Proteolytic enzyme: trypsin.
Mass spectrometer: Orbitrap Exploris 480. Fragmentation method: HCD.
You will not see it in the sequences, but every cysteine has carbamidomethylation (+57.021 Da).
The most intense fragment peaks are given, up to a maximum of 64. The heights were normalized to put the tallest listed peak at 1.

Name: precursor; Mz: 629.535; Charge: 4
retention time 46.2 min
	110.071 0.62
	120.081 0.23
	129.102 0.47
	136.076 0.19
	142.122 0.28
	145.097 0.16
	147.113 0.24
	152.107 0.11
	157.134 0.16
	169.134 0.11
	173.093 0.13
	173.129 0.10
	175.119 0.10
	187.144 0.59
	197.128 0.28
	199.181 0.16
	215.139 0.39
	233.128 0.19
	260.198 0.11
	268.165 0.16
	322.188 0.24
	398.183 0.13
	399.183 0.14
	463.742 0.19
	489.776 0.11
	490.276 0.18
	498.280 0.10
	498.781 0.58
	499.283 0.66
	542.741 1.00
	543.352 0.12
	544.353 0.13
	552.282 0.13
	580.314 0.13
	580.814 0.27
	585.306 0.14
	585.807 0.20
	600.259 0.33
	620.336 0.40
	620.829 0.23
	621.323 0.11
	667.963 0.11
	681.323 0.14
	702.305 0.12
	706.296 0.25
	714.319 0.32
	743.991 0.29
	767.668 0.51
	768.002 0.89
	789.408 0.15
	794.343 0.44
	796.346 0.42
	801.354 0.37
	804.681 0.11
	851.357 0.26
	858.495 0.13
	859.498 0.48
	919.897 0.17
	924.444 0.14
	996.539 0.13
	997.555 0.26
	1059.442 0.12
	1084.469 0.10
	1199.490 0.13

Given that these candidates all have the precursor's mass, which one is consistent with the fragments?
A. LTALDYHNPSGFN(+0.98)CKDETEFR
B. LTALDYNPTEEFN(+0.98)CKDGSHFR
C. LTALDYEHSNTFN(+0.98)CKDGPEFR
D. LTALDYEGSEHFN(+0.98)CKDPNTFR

A, peptide LTALDYHNPSGFN(+0.98)CKDETEFR. Tally of matched b and y ions: 20 for A, 9 for B, 9 for C and 9 for D.

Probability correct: 0.99
Fragment annotation: 175.12 is y1; 322.19 is y2; 552.28 is y4; 681.32 is y5; 796.35 is y6; 924.44 is y7; 1084.47 is y8; 542.74 is y8++; 1199.49 is y9; 600.26 is y9++; 702.31 is y11++; 794.34 is y13++; 851.36 is y14++; 919.90 is y15++; 667.96 is y16+++; 706.30 is y17+++; 743.99 is y18+++; 767.67 is y19+++; 801.35 is y20+++; 215.14 is b2; 197.13 is b2-H2O; 268.17 is b3-H2O; 187.14 is a2; 145.10 is internal-TA-CO; 173.09 is internal-TA; 110.07 is Imm-H; 120.08 is Imm-F; 136.08 is Imm-Y; 768.00 is y19+++ iso1